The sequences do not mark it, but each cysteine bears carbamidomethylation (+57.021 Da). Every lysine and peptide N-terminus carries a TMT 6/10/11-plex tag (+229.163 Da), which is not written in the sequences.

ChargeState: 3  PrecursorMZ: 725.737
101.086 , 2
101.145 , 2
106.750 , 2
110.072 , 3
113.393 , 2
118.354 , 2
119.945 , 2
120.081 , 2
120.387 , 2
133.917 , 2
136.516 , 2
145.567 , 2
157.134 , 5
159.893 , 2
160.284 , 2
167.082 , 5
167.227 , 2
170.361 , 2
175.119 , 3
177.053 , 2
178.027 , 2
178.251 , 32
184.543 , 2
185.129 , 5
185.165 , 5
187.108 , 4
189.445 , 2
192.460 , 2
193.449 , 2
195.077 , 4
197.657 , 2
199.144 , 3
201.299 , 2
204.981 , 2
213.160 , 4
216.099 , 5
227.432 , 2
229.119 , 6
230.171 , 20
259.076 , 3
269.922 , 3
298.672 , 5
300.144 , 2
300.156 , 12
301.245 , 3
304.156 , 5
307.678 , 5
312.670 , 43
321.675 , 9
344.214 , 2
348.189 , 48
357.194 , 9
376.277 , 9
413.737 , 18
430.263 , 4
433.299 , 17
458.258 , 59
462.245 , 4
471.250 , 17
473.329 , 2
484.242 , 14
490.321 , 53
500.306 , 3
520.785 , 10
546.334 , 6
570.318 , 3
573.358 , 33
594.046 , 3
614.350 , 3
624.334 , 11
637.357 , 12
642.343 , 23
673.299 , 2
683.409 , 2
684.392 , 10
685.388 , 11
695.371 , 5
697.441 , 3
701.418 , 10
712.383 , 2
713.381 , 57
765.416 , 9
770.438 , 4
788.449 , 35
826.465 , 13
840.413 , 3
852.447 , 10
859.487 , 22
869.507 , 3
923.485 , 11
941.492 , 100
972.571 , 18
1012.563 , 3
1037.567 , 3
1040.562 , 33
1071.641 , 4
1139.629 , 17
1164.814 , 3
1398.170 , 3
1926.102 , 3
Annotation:
y1: 376.277
y2: 433.299
y3: 490.321
y4: 637.357
y5: 765.416
y6: 852.447
y7: 923.485
y7++: 462.245
b2: 344.214
b3: 458.258
b5: 642.343
b6: 713.381
b7: 826.465
b8: 941.492
b9: 1040.562
b10: 1139.629
y4-CH4SO: 573.358
y5-CH4SO: 701.418
y6-CH4SO: 788.449
y7-CH4SO: 859.487
y8-CH4SO: 972.571
y9-CH4SO: 1071.641
b5-H2O: 624.334
b6-H2O: 695.371
a3: 430.263
a5: 614.350
a6: 685.388
a9: 1012.563
internal AL-CO: 157.134
internal AL: 185.129
internal VL-CO: 185.165
internal VV: 199.144
internal VL: 213.160
internal SQ: 216.099
internal LD: 229.119
internal ALD: 300.156
internal PSALD: 484.242
whole tag: 230.171
Top hit: GGNPSALDVVLASQM(+15.99)GGK (confidence 99%)
Mods: oxidation on M15
Chemical formula: C87[13C]8H161N23[15N]2O30S
Intensity explained: 67%
Bond coverage: 15 of 17
Protein match: ATP-dependent 6-phosphofructokinase (pfkA, B8FYU5)
Protein positions: 257-274
Neutral mass: 2174.189 Da
Order not shown by the fragments: G1-G2, P4-S5

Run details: The sample derives from Desulfitobacterium hafniense DCB-2. Proteolytic enzyme: trypsin. Which instrument and fragmentation? Orbitrap Fusion Lumos and HCD.